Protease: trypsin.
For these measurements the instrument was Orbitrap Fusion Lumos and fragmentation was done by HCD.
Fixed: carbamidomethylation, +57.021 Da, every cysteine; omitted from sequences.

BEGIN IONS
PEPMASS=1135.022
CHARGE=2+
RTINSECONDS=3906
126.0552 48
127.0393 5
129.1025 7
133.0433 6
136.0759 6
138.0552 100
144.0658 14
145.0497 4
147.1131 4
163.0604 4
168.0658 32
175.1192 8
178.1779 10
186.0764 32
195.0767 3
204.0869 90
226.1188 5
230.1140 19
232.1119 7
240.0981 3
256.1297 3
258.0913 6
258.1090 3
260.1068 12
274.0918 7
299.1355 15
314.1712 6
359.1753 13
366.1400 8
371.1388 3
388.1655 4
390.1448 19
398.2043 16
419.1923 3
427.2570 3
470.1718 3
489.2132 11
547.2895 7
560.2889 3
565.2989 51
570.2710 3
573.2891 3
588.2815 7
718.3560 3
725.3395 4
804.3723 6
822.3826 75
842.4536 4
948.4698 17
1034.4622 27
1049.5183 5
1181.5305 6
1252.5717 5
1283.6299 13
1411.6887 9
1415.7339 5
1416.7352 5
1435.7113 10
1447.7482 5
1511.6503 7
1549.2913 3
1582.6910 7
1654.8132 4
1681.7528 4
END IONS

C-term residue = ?
Residue: lysine (K).

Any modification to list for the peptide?
No modifications to list.

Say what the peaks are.
m/z 147.11: y1+
m/z 565.30: y5+
m/z 822.38: y7+
m/z 1034.46: y9+
m/z 1181.53: y10+
m/z 1252.57: y11+
m/z 1511.65: y14+
m/z 1582.69: y15+
m/z 1681.75: y16+
m/z 230.11: b2+
m/z 390.14: b3+
m/z 489.21: b4+
m/z 588.28: b5+
m/z 129.10: y1-H2O+
m/z 547.29: y5-H2O+
m/z 804.37: y7-H2O+
m/z 570.27: b5-H2O+
m/z 560.29: a5+
m/z 256.13: int. PGT
m/z 359.18: int. CVV
m/z 388.17: int. QCV
m/z 419.19: int. PGTY
m/z 470.17: int. PDPC
m/z 133.04: Imm-C(cam)
m/z 136.08: Imm-Y

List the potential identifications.
TQCVVVAGSDAFPDPCPGTYK - 0.99